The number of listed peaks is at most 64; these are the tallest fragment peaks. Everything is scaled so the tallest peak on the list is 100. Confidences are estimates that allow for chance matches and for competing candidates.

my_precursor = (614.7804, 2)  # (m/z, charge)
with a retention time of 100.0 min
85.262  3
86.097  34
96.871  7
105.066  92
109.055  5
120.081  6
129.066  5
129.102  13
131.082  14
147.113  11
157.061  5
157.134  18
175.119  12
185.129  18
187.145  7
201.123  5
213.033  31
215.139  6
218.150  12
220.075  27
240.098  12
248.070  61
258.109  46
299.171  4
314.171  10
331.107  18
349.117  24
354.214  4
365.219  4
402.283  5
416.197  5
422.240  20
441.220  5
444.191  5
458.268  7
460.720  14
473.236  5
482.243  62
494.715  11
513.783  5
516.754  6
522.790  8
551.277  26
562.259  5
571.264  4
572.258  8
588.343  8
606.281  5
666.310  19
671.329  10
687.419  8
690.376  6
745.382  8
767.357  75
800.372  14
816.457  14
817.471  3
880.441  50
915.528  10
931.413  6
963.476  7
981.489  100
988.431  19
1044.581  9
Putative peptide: SC(cam)TLTDEGFAK
Chance of being right: 0.99
Matched intensity: 55% | Precursor neutral mass: 1227.546 Da
Interpreted peaks: 86.097: imm(L/I), 120.081: imm(F), 129.102: y1-H2O, 147.113: y1, 187.145: int TL-CO, 201.123: y2-NH3, 215.139: int TL, 218.150: y2, 220.075: a2, 248.070: b2, 331.107: b3-H2O, 349.117: b3, 365.219: y3, 422.240: y4, 444.191: b4-H2O, 482.243: y9-H2O++, 551.277: y5, 562.259: y10-H2O++, 571.264: y10++, 666.310: y6, 767.357: y7, 880.441: y8, 963.476: y9-H2O, 981.489: y9

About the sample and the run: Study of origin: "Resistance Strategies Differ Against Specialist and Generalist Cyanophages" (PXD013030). Conditions of this sample: organism: Synechococcus; treatment: cyanophage infection. Digestion of the proteins employed trypsin. Mass spectrometer Q Exactive, fragmentation HCD.